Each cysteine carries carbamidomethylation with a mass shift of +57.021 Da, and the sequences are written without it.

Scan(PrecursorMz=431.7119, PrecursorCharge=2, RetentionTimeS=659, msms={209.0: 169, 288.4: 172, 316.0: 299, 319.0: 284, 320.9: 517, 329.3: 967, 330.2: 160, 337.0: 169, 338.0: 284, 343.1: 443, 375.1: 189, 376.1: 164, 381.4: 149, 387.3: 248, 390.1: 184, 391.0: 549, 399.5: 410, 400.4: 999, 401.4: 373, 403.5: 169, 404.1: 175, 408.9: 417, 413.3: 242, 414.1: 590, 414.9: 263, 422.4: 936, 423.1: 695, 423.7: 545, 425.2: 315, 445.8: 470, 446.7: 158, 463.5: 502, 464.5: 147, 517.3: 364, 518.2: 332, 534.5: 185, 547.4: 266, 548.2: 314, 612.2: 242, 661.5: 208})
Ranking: {"SGGNFAPGR": "95%"}
Modifications: none; Mass error: -0.1 ppm; Matched intensity: 30%; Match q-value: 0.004; Observed mass: 861.409 Da; Termini: one end was not made by the enzyme; Residues the ladder does not order: S1-G3, P7-R9
Assigned peaks: 329.3 y3; 400.4 y4; 401.4 y4 isotope; 423.1 prec-H2O++; 463.5 b5; 464.5 b5 isotope; 534.5 b6; 547.4 y5; 661.5 y6

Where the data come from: Gel-free/label-free proteomics of soybean root including hypocotyl; protein extraction, tryptic digestion, nanoLC-MS/MS on an LTQ Orbitrap. Sample details: organism: Glycine max. Peptides were generated by digestion with trypsin. The mass spectrometer used for acquisition was LTQ Orbitrap. Fragments were measured at unit resolution, so match them within 0.5 m/z.